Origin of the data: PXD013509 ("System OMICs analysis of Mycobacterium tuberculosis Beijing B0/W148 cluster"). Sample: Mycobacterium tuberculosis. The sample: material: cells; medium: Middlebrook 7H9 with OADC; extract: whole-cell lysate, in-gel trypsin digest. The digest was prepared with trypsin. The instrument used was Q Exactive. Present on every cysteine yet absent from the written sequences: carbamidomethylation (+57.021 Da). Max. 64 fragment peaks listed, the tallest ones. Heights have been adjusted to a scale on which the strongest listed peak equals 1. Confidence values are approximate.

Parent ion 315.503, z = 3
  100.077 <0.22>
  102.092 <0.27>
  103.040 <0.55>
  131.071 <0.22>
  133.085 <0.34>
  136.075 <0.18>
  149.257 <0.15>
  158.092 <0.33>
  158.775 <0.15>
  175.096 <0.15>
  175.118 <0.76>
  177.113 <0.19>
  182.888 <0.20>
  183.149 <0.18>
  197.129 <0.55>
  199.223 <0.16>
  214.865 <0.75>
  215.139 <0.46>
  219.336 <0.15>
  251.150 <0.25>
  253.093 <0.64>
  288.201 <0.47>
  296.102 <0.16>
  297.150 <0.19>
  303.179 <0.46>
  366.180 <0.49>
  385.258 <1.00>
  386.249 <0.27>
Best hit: DHLYIAGR
Est. probability: 85%
Close rivals: something else - 15%
Mods: none
Chemical formula: C42H65N13O12
Calculated monoisotopic mass: 943.4876 Da
Matched intensity: 29%
Bonds covered: 4 of 7
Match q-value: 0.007
Protein match: Long-chain-fatty-acid--AMP ligase FadD32 (fadD32, O53580)
What each peak is: 136.075 [imm Y], 158.092 [y1-NH3], 175.118 [y1], 253.093 [b2], 303.179 [y3], 366.180 [b3]